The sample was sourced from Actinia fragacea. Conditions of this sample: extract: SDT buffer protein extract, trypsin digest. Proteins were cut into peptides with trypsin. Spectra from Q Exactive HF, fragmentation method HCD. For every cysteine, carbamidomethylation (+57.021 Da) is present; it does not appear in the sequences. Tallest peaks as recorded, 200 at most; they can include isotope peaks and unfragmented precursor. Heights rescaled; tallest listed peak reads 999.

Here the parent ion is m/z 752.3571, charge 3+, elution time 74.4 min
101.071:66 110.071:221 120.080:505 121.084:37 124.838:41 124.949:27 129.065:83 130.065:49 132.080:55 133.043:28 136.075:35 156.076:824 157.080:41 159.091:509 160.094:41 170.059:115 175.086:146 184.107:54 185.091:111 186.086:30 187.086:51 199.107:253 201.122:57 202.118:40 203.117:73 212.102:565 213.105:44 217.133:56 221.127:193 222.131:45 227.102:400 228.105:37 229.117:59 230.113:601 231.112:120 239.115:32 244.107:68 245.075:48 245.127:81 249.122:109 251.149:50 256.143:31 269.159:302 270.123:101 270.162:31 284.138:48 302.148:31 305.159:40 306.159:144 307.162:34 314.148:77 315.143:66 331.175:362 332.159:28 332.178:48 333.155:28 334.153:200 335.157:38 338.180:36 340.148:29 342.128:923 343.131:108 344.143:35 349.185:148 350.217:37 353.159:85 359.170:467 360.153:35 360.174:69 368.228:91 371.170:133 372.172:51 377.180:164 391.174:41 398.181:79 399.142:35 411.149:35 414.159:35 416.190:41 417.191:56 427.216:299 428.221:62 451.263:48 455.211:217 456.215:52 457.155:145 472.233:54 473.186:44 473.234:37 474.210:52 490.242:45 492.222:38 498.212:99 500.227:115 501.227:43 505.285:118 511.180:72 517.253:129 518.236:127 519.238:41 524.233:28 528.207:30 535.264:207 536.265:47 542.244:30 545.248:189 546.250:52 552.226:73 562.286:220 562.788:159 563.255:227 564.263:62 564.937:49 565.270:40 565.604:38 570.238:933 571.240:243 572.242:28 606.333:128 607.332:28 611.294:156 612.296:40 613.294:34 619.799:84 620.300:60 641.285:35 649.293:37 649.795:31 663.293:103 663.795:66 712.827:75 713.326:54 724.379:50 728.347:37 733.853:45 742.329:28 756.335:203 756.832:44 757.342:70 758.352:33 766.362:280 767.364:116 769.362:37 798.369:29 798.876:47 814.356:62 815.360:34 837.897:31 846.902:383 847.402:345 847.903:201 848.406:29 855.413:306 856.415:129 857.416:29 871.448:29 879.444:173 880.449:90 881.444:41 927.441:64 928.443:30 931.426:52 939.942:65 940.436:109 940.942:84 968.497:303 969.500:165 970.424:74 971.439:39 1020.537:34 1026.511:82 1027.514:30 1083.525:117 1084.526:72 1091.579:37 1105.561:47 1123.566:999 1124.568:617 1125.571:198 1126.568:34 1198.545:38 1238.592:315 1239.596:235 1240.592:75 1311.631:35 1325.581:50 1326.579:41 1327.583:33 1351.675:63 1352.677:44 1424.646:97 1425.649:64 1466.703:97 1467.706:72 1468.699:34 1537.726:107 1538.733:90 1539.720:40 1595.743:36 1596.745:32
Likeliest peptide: GATFWPEDIDPFLCTHVIH
Confidence: very high
PTMs: only the fixed ones | Elemental formula: C105H147N25O29S | Share of listed intensity explained: 70% | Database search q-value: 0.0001 | Measured neutral mass: 2254.049 Da | Peptide ends: one end was not made by the enzyme | Residues whose order the peaks leave open: G1-A2
Matched peaks: a(2)+ at 101.071, H immonium at 110.071, F immonium at 120.080, F immonium iso1 at 121.084, b(2)+ at 129.065, C(cam) immonium at 133.043, y(1)+ at 156.076, y(1)+ iso1 at 157.080, W immonium at 159.091, W immonium iso1 at 160.094, PE-CO internal at 199.107, DI-CO internal at 201.122, a(3)+ at 202.118, b(3)-H2O+ at 212.102, b(3)-H2O+ iso1 at 213.105, PF-CO internal at 217.133, TF-CO internal at 221.127, TF-CO internal iso1 at 222.131, PE internal at 227.102, PE internal iso1 at 228.105, DI internal at 229.117, b(3)+ at 230.113, TF-H2O internal at 231.112, ED internal at 245.075, PF internal at 245.127, TF internal at 249.122, y(2)-H2O+ at 251.149, WP-CO internal at 256.143, y(2)+ at 269.159, y(2)+ iso1 at 270.162, WP internal at 284.138, FW-CO internal at 306.159, FW-CO internal iso1 at 307.162, FW internal at 334.153, FW internal iso1 at 335.157, THV internal at 338.180, PED internal at 342.128, PED internal iso1 at 343.131, DID internal at 344.143, a(4)+ at 349.185, y(3)-H2O+ at 350.217, b(4)-H2O+ at 359.170, DPF internal at 360.153, b(4)-H2O+ iso1 at 360.174, y(3)+ at 368.228, b(4)+ at 377.180, CTH internal at 399.142, THVI internal at 451.263, PEDI internal at 455.211, PEDI internal iso1 at 456.215, EDID internal at 473.186, IDPF internal at 473.234, CTHV internal at 498.212, y(4)+ at 505.285, WPED internal at 528.207, a(5)+ at 535.264, a(5)+ iso1 at 536.265, b(5)-H2O+ at 545.248, b(5)-H2O+ iso1 at 546.250, y(9)++ at 562.286, y(9)++ iso1 at 562.788, b(5)+ at 563.255, b(5)+ iso1 at 564.263, b(5)+ iso2 at 565.270, PEDID internal at 570.238, PEDID internal iso1 at 571.240, PEDID internal iso2 at 572.242, y(5)+ at 606.333, y(5)+ iso1 at 607.332, y(10)++ at 619.799, y(10)++ iso1 at 620.300, y(12)++ at 733.853, y(6)+ at 766.362, y(6)+ iso1 at 767.364, y(13)++ at 798.369, y(13)++ iso1 at 798.876, y(14)-H2O++ at 837.897, y(14)++ at 846.902, y(14)++ iso1 at 847.402, y(14)++ iso2 at 847.903, y(14)++ iso3 at 848.406, y(7)+ at 879.444, y(7)+ iso1 at 880.449, y(15)++ at 939.942, y(15)++ iso1 at 940.436, y(15)++ iso2 at 940.942, y(8)+ at 1026.511, y(8)+ iso1 at 1027.514, y(9)-H2O+ at 1105.561, y(9)+ at 1123.566, y(9)+ iso1 at 1124.568, y(9)+ iso2 at 1125.571, y(9)+ iso3 at 1126.568, y(10)+ at 1238.592, y(10)+ iso1 at 1239.596, y(10)+ iso2 at 1240.592, y(11)+ at 1351.675, y(11)+ iso1 at 1352.677, y(12)+ at 1466.703, y(12)+ iso1 at 1467.706, y(12)+ iso2 at 1468.699, y(13)+ at 1595.743, y(13)+ iso1 at 1596.745